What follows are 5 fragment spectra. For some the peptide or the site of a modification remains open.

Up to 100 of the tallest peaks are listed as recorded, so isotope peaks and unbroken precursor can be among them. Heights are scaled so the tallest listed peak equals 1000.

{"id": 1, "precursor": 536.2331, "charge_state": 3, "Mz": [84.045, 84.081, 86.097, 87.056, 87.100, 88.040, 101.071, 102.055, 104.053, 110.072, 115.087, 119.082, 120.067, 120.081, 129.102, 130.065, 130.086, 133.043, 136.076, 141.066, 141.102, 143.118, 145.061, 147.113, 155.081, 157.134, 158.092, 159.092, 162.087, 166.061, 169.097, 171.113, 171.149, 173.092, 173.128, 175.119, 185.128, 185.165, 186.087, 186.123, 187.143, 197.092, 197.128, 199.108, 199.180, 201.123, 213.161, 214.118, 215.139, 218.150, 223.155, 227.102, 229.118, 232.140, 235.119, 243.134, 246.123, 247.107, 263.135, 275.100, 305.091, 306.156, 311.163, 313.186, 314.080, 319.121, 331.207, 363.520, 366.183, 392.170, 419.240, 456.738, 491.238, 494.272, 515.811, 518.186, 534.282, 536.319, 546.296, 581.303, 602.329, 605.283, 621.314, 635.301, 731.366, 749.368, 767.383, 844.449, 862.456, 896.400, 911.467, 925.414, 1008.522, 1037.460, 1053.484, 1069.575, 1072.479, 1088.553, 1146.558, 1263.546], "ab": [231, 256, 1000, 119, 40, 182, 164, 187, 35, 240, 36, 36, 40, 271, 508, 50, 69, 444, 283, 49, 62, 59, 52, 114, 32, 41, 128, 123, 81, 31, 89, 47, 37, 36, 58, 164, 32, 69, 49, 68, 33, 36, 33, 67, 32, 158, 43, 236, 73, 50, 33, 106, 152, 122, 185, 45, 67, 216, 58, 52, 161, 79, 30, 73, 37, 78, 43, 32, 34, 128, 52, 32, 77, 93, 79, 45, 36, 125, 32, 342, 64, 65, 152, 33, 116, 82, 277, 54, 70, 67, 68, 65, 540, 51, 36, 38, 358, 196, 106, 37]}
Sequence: NAC(cam)DHLSGFNVC(cam)GR
Chance of being right: 0.99
Matched intensity: 28%
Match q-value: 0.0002
From protein: RRM domain-containing protein (NEMVEDRAFT_v1g245421, A7SI29)
Species: Nematostella vectensis
Order not fixed by the main ion series: N1-A2, C3-D4, H5-L6, S7-F9
Labelled peaks:
imm(L/I) 86.10
a1 87.06
imm(L/I)+i 87.10
imm(D) 88.04
imm(H) 110.07
imm(F) 120.08
imm(C(cam)) 133.04
a2 158.09
y1 175.12
b2 186.09
y2 232.14
y4^2 246.12
y3 392.17
y4 491.24
y5 605.28
y8 896.40
y10 1146.56

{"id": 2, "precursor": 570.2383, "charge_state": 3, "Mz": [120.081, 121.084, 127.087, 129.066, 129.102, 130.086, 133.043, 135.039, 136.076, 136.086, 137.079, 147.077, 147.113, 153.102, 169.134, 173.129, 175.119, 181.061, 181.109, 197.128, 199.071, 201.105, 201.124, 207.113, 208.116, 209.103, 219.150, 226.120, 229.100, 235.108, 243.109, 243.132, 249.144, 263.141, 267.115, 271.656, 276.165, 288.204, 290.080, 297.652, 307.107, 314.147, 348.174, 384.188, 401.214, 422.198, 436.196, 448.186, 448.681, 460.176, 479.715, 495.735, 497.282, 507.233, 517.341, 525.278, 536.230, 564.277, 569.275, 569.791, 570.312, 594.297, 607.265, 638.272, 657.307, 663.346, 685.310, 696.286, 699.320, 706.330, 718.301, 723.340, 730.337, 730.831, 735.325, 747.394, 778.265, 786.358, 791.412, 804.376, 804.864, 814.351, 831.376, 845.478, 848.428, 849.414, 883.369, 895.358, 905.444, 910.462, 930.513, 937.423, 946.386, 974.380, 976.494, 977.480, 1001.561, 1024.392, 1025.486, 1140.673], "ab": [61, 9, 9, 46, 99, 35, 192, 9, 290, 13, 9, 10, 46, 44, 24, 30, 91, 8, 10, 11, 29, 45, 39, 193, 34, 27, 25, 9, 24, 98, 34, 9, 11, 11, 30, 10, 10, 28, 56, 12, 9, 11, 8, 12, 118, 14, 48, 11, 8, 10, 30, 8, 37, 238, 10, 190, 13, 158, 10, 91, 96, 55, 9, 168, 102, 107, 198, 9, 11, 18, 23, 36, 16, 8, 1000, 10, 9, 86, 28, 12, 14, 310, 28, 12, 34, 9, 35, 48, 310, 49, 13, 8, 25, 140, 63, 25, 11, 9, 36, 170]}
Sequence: SENVASPEC(cam)SNEEEK
Chance of being right: 0.70
Labelled peaks:
y1-H2O 129.10
y1-NH3 130.09
imm(C(cam)) 133.04
y1 147.11
b2-H2O 199.07
y7^2 448.19
b7 685.31
y6-NH3 718.30
y6 735.33
b8 814.35
y7 895.36
b9 974.38
y8 1024.39

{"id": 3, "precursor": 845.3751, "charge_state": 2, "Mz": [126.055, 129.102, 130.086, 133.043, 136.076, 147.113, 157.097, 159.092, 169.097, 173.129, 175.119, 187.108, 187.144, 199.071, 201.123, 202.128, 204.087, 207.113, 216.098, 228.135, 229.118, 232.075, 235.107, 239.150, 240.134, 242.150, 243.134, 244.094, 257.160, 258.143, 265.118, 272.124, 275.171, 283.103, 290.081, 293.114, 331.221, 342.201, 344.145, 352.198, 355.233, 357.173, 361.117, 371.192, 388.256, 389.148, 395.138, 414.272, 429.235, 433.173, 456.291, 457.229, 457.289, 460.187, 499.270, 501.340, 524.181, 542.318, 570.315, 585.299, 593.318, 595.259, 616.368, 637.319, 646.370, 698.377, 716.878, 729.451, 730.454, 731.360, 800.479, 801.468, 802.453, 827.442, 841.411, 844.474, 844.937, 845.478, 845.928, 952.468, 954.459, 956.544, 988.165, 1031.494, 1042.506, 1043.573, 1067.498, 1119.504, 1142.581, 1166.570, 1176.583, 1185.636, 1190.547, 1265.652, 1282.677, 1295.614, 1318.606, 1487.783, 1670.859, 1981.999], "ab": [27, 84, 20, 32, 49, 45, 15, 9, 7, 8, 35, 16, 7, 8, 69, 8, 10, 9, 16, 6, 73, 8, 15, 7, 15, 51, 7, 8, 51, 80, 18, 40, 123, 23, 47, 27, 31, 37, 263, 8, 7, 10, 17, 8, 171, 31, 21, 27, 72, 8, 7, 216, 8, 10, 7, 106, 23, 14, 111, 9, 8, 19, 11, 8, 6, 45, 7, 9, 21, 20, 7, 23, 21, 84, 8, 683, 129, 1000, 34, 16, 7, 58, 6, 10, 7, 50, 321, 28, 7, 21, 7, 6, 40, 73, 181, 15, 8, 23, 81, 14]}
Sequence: YAC(cam)EVPEEYISSSR
Chance of being right: 0.90
Matched intensity: 10%
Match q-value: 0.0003
From protein: Protein DD3-3 (NEMVEDRAFT_v1g190366, A7SJ97)
Species: Nematostella vectensis
Order not fixed by the main ion series: Y1-A2, P6-E7, E8-S13
Labelled peaks:
imm(C(cam)) 133.04
imm(Y) 136.08
y1 175.12
a2 207.11
b2 235.11
b3 395.14
b4 524.18
y7 841.41
y9 1067.50
y10 1166.57
y11 1295.61

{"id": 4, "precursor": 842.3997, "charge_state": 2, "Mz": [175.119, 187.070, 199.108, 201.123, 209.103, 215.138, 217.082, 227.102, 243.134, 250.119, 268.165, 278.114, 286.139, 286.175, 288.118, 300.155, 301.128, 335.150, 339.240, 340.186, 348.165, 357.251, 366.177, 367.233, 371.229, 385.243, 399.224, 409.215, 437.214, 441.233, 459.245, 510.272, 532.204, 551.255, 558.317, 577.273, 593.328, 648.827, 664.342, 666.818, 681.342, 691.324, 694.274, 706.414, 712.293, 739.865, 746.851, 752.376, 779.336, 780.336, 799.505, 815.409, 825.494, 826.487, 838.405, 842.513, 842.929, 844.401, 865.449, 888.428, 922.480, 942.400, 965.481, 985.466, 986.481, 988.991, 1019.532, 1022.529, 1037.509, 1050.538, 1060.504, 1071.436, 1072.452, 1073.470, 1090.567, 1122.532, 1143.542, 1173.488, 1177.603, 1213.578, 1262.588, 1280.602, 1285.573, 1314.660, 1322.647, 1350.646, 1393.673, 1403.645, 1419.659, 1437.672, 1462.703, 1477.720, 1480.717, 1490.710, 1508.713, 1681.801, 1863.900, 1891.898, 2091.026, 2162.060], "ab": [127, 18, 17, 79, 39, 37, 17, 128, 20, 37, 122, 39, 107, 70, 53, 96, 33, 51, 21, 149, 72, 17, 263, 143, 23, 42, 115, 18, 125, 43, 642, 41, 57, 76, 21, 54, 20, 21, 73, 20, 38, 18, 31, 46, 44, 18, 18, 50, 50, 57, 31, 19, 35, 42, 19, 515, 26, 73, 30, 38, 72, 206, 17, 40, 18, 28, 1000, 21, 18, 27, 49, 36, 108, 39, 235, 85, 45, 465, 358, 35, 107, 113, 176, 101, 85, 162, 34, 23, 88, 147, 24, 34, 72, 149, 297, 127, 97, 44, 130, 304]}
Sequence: VGELLTEYSDIEC(cam)R
Chance of being right: 0.90
Matched intensity: 10%
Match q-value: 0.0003
From protein: Uncharacterized protein (NEMVEDRAFT_v1g160673, A7RMS6)
Species: Nematostella vectensis
Order not fixed by the main ion series: V1-E3, L5-T6, S9-D10, I11-E12
Labelled peaks:
y1 175.12
b3 286.14
y2 335.15
a4 371.23
b4 399.22
y4 577.27
y11-NH3^2 691.32
y6 779.34
y7 942.40
y8 1071.44
y10 1285.57

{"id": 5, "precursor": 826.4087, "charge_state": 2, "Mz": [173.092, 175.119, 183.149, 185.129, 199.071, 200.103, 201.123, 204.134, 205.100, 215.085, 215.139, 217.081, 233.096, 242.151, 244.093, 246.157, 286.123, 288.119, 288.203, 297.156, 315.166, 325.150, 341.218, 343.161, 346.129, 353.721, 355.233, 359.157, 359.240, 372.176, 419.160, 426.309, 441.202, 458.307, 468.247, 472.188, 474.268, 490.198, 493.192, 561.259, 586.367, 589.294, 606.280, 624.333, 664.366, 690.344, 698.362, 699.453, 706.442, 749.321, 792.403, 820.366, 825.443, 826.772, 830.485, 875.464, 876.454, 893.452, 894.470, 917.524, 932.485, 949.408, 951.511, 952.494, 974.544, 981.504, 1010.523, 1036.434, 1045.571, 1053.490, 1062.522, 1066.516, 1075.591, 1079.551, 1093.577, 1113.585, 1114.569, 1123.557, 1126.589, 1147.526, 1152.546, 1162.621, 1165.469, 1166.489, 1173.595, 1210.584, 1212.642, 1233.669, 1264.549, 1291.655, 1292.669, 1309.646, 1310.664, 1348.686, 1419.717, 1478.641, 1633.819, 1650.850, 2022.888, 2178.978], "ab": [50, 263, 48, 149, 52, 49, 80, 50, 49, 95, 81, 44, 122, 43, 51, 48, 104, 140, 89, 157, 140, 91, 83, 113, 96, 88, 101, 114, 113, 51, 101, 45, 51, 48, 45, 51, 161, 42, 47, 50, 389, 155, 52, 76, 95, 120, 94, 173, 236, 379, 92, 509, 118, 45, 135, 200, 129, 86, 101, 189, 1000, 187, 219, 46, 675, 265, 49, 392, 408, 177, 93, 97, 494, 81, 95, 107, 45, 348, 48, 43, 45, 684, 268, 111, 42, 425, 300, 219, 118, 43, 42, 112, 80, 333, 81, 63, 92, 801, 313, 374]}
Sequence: MTADASTGSMIGAVIAR
Chance of being right: 0.99
Matched intensity: 30%
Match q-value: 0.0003
Order not fixed by the main ion series: M1-T2, G12-A13
Labelled peaks:
y1 175.12
a2 205.10
b2-H2O 215.09
b2 233.10
int(IGA) 242.15
y2 246.16
b3-H2O 286.12
int(TAD) 288.12
int(IGAV) 341.22
int(AVIA) 355.23
int(TADA) 359.16
y3 359.24
b4 419.16
y4 458.31
b5-H2O 472.19
b5 490.20
y6 586.37
y7 699.45
y8 830.49
y9 917.52
y10 974.54
y11 1075.59
y12 1162.62
y13 1233.67
y14 1348.69
y15 1419.72

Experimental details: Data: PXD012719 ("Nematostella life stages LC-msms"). In terms of species, the sample is from Nematostella vectensis. Cleaved with trypsin. Recorded on Q Exactive. Fragment peaks have been charge-reduced to 1+ wherever their charge could be determined.